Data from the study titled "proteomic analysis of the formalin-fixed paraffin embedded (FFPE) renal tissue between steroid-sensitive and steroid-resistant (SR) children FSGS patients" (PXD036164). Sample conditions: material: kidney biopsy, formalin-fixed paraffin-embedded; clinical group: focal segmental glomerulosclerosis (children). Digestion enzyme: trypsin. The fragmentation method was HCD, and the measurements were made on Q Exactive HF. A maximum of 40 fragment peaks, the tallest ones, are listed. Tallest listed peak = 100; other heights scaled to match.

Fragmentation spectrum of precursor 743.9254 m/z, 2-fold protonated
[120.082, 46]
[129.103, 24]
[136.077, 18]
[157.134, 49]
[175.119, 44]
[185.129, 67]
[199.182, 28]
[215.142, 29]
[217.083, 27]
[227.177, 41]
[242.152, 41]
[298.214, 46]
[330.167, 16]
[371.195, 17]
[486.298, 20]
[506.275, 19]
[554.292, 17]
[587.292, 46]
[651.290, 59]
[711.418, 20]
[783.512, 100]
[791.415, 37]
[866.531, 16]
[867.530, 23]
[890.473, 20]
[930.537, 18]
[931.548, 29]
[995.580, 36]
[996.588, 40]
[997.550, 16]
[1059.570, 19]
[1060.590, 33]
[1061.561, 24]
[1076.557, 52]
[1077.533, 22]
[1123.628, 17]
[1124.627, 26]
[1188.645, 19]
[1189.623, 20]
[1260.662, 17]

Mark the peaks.
175.119 [y1 +R], 506.275 [y4 +FSP], 791.415 [y7 +GLD], 890.473 [y8 +V], 1076.557 [y10 +GE], 1189.623 [y11 +I], 1260.662 [y12 +A], 227.177 [b2 +LL], 298.214 [b3 +A], 866.531 [b9], 199.182 [a2], 242.152 [int. AIG], 371.195 [int. AIGE], 120.082 [imm F]

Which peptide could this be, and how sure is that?
LLAIGEVGLDFSPR (high, 99%)

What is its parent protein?
Deoxyribonuclease TATDN3 (TATDN3, Q17R31), residues 102 to 115.

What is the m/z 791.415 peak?
Peak at m/z 791.415, assigned y7: the last 7 residues (GLDFSPR), charge 1+.

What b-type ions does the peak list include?
b2, b3 and b9.

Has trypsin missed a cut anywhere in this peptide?
Zero missed sites.